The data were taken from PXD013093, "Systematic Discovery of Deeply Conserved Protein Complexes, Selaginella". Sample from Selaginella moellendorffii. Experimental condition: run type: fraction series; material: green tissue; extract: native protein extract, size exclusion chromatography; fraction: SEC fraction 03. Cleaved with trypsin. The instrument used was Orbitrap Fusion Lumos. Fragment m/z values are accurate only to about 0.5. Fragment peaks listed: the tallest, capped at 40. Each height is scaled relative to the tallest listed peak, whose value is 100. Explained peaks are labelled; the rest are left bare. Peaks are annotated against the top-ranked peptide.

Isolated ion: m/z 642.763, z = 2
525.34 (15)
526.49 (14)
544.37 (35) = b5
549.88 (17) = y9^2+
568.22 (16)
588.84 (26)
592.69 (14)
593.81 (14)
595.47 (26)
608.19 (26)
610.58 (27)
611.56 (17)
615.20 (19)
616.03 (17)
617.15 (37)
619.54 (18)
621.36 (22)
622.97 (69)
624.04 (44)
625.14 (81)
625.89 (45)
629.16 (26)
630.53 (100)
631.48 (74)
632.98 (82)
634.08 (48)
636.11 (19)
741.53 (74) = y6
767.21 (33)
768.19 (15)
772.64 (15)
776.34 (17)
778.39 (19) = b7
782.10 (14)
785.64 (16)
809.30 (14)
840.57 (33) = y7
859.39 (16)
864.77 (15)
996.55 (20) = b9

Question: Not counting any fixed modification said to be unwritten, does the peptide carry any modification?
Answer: Yes. On the peptide: oxidation on M7 and oxidation on M9.

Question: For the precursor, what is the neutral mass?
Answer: In daltons, 1283.511, from (m/z − 1.00728) × 2.

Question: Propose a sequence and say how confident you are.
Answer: DAEEVSM(ox)AM(ox)NR
Confidence in the match: 0.99

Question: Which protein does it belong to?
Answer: RNA helicase (SELMODRAFT_30997, D8TA85), residues 280 to 290 (other genes whose proteins hold it: 1).

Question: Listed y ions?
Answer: y6, y7 and y9.

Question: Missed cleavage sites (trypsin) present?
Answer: Zero missed sites.